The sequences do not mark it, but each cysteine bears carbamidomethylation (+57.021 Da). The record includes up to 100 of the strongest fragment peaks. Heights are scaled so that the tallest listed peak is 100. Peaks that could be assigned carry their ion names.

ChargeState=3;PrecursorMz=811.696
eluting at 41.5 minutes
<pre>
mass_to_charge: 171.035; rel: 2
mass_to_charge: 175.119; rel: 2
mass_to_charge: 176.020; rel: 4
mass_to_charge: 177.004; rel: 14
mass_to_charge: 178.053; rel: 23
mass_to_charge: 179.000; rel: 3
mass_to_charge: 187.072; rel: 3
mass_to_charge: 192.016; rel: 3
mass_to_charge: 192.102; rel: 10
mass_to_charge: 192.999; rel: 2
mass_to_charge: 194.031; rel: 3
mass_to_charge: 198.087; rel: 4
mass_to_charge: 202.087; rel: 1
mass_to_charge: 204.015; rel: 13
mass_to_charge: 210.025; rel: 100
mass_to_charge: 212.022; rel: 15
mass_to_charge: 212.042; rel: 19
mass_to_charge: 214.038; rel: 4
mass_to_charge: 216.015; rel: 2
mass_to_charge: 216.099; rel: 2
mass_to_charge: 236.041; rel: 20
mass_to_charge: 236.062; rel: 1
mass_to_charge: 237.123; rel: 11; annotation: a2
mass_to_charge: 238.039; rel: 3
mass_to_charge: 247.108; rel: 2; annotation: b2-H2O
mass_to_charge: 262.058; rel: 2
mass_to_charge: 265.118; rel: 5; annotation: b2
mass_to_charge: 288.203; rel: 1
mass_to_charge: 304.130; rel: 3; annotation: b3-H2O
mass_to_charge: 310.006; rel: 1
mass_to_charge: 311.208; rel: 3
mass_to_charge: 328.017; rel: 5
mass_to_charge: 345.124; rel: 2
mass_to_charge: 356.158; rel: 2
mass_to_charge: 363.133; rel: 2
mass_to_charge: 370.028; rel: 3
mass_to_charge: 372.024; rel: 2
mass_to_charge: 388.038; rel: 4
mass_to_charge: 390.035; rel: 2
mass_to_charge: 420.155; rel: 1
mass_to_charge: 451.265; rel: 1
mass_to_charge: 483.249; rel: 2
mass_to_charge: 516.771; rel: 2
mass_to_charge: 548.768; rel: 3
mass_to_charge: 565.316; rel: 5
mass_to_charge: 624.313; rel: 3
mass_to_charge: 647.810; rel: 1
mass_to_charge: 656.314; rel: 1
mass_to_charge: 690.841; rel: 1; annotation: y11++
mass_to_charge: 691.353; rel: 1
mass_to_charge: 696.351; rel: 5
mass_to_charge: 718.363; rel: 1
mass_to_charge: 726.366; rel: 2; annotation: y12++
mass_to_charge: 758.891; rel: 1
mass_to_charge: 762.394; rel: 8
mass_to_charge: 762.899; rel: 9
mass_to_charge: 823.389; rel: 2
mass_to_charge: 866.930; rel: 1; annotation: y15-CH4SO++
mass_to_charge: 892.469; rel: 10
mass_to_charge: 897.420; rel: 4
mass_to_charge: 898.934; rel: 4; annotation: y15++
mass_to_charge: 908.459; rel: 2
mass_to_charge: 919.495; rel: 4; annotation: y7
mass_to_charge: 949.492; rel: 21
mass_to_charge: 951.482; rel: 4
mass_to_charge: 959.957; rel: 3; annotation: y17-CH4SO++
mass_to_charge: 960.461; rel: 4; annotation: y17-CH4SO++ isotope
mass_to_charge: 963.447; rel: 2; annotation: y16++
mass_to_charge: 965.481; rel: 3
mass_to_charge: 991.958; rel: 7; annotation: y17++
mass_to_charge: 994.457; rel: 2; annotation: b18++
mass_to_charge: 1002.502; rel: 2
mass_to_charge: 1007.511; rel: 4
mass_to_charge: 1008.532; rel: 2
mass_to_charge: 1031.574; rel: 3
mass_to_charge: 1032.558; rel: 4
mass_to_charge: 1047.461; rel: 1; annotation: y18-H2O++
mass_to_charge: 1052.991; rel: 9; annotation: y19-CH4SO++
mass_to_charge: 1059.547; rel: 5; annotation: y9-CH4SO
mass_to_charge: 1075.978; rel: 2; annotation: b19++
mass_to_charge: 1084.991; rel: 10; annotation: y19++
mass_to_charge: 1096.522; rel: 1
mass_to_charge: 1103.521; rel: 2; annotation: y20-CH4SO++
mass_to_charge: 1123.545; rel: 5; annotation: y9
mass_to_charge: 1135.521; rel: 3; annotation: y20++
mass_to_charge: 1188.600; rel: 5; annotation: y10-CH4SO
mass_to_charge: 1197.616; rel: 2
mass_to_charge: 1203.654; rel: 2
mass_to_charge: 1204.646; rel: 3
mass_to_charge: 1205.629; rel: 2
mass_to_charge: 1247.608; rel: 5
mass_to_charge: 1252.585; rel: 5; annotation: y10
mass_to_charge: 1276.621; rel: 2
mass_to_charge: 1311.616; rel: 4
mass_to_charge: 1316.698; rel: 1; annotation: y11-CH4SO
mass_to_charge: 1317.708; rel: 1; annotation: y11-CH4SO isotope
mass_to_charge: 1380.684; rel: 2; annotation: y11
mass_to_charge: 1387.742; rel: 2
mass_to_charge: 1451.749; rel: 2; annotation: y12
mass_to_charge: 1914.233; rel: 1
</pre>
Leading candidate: YTGEGESEEAKEGM(ox)FVK(me3)GYTY
Estimated probability: 35%
Alternative assignments: none
Precursor neutral mass: 2432.066 Da

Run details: This one is from Arabidopsis thaliana. Recorded for this sample: strain: Col-0; material: seedlings; time: 2 weeks old. The proteins were cleaved with trypsin. Instrument and fragmentation method: Q Exactive, HCD.